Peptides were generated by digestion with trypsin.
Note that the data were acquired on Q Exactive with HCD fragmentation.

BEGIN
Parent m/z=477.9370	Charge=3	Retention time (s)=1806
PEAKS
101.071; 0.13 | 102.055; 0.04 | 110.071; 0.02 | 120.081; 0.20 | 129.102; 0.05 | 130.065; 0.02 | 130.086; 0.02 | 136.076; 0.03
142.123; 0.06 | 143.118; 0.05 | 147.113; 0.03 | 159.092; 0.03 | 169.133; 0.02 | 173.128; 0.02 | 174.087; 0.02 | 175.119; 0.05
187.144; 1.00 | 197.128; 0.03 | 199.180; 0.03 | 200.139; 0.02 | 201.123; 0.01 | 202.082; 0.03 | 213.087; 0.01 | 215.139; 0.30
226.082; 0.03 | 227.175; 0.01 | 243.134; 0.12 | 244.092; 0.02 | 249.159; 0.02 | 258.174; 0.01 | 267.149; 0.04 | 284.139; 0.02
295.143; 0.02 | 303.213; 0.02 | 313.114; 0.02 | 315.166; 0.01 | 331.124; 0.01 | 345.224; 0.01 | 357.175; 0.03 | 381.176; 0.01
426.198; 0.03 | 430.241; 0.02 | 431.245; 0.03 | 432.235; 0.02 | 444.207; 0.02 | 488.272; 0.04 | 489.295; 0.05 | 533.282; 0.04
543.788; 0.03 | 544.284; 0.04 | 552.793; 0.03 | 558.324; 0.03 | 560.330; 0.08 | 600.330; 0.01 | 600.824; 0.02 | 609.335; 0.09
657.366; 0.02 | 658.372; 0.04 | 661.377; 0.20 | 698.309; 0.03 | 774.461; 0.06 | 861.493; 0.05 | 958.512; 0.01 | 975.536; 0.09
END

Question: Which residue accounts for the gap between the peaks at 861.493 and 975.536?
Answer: A difference of 114.043 is observed; it matches asparagine (N), residue mass 114.043.

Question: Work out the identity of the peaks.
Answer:
y1: 147.11
y2: 303.21
y3: 489.30
y4: 560.33
y5: 661.38
y6: 774.46
y7: 861.49
y8: 975.54
y8^2: 488.27
y9^2: 552.79
y10^2: 609.34
b2: 215.14
y1-18: 129.10
y1-17: 130.09
y8-17: 958.51
y9-18^2: 543.79
y9-17^2: 544.28
y10-18^2: 600.33
y10-17^2: 600.82
y11-17^2: 657.37
b2-18: 197.13
a2: 187.14
internal-SL-28: 173.13
internal-NS-28: 174.09
internal-IL-28: 199.18
internal-SL: 201.12
internal-NS: 202.08
internal-EN-18: 226.08
internal-IL: 227.18
internal-LE: 243.13
internal-EN: 244.09
internal-ENS-18: 313.11
internal-NSL: 315.17
internal-ENS: 331.12
internal-LEN: 357.18
internal-LENS: 444.21
immonium E: 102.06
immonium W: 159.09

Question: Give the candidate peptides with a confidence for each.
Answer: TILENSLTAWRK
Assignment confidence: almost certain, 99%